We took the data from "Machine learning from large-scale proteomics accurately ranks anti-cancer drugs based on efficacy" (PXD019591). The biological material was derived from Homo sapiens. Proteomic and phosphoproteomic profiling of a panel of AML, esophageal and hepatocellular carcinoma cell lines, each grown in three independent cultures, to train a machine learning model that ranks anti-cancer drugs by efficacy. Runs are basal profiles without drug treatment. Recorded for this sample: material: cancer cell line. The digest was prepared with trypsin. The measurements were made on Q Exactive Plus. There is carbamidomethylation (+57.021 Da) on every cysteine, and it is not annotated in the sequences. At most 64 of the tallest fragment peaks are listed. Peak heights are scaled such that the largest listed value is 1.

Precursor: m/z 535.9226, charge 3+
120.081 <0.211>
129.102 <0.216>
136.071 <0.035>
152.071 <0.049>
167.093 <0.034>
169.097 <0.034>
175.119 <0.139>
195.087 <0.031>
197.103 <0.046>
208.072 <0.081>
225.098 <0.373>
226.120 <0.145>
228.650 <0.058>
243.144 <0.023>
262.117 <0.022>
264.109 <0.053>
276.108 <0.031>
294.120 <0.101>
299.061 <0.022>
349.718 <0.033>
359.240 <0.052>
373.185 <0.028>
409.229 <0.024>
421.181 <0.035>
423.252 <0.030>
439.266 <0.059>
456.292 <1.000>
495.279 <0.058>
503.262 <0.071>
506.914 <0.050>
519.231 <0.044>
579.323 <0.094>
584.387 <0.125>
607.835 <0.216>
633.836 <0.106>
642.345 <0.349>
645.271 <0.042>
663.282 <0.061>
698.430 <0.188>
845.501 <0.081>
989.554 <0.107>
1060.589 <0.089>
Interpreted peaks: Imm-F at 120.081 | int(PA) at 169.097 | y1 at 175.119 | a2 at 197.103 | b2 at 225.098 | int(GPA) at 226.120 | y4++ at 228.650 | int(NK) at 243.144 | int(FN) at 262.117 | b3-H3PO4 at 294.120 | y6++ at 349.718 | y3 at 359.240 | y7++ at 423.252 | y4-NH3 at 439.266 | y4 at 456.292 | y9++ at 495.279 | p-H3PO4+++ at 503.262 | y14+++ at 506.914 | b6-H3PO4 at 519.231 | y11++ at 579.323 | y5 at 584.387 | y12++ at 607.835 | y13-H3PO4++ at 642.345 | b8-H3PO4 at 663.282 | y6 at 698.430 | y7 at 845.501 | y9 at 989.554 | y10 at 1060.589
Likeliest peptide: SHS(ph)GPAGSFNKPAIR
Estimated confidence: 0.99
Modifications: phosphorylation on S3; Elemental formula: C66H105N22O23P; Taxon: Homo sapiens; Observed mass: 1604.746 Da